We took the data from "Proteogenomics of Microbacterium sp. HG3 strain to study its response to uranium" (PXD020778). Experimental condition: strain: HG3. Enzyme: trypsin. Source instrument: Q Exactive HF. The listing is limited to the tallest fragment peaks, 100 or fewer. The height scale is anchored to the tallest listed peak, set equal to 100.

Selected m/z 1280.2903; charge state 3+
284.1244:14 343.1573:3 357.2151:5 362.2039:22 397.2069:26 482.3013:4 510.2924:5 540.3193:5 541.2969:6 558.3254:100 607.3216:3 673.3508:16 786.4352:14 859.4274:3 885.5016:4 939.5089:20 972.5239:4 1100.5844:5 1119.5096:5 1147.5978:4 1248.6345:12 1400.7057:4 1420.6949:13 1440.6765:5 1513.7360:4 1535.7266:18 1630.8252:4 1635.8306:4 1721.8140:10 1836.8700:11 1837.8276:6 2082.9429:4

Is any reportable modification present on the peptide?
No, none to report.

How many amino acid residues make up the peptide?
35 amino acid residues.

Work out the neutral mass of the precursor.
3837.849 Da, i.e. (m/z − 1.00728) × 3.

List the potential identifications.
1) IPADLPDHIQHYIDGAFVDSVDGDTFDVLDPVTNK (very strong, 99%)

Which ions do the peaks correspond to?
362.2039 (y3), 558.3254 (y5), 673.3508 (y6), 786.4352 (y7), 885.5016 (y8), 1147.5978 (y10), 1248.6345 (y11), 1420.6949 (y13), 1535.7266 (y14), 1721.8140 (y16), 1836.8700 (y17), 397.2069 (b4), 510.2924 (b5), 859.4274 (b8), 972.5239 (b9), 1100.5844 (b10), 1400.7057 (b12), 540.3193 (y5-H2O), 541.2969 (y5-NH3), 284.1244 (int PAD)

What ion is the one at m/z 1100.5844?
The identity of the m/z 1100.5844 peak is b10: the first 10 residues (IPADLPDHIQ), charge 1+.

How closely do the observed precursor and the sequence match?
theoretical_mz=1280.2864; error=+3.0 ppm.